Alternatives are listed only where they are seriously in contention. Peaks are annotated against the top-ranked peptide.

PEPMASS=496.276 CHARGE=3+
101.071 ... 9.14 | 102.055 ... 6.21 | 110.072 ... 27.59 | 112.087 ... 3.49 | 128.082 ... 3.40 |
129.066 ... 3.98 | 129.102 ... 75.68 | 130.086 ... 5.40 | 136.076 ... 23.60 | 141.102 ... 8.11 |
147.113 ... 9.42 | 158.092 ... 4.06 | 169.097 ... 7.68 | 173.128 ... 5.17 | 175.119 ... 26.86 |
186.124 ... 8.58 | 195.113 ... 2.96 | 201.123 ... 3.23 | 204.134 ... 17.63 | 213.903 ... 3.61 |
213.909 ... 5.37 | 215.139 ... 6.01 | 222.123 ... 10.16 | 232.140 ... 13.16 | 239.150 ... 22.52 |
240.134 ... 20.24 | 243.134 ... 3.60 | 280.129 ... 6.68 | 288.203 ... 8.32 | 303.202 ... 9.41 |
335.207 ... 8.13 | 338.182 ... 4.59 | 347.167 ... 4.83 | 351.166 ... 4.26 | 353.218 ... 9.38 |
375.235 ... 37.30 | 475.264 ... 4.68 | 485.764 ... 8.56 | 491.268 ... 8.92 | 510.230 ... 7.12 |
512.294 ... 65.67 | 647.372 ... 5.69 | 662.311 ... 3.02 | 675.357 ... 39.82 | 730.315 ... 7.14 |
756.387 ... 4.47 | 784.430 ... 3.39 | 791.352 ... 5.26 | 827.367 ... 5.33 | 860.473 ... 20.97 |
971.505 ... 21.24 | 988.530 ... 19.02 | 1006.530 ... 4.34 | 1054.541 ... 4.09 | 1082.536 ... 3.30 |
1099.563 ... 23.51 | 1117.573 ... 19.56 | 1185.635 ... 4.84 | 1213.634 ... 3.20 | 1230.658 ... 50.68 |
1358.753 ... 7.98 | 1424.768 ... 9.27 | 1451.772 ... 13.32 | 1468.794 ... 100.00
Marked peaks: {"175.119": "y1", "288.203": "y2", "375.235": "y3", "512.294": "y4", "675.357": "y5", "338.182": "y5++", "860.473": "y6", "988.530": "y7", "1117.573": "y8", "1230.658": "y9", "1358.753": "y10", "158.092": "y1-NH3", "971.505": "y7-NH3", "485.764": "y7-H2O++", "1099.563": "y8-H2O", "1213.634": "y9-NH3", "239.150": "b2-H2O", "240.134": "b2-NH3", "353.218": "b3-NH3", "101.071": "a1", "173.128": "int(SI-CO)", "201.123": "int(SI)", "215.139": "int(LE-CO)", "243.134": "int(LE)", "102.055": "imm E", "110.072": "imm H", "112.087": "imm R-NH3", "136.076": "imm Y"}
Sequences that fit:
1. QKLEQK(cam)YHSIR: 90%
PTMs: carbamidomethylation on K6
Formula: C65H107N21O19
Monoisotopic mass: 1485.8052 Da
Matched intensity: 55%
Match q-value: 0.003
Protein match: Small ribosomal subunit protein uS14c (rps14, Q3C1I0)
Protein positions: 14-24
Measured neutral mass: 1485.806 Da

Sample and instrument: Taxonomy: Nicotiana benthamiana. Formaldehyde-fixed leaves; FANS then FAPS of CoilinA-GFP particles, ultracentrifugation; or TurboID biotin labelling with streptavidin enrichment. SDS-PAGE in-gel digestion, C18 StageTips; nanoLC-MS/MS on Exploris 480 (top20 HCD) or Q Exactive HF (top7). Recorded for this sample: material: leaf; extract: streptavidin-enriched biotinylated proteins; treatment: biotin labelling; method: Q Exactive HF, top7; pooled peak list. Proteins were subjected to digestion with trypsin. Processing: isotope clusters collapsed and converted to charge 1; other peaks left as measured.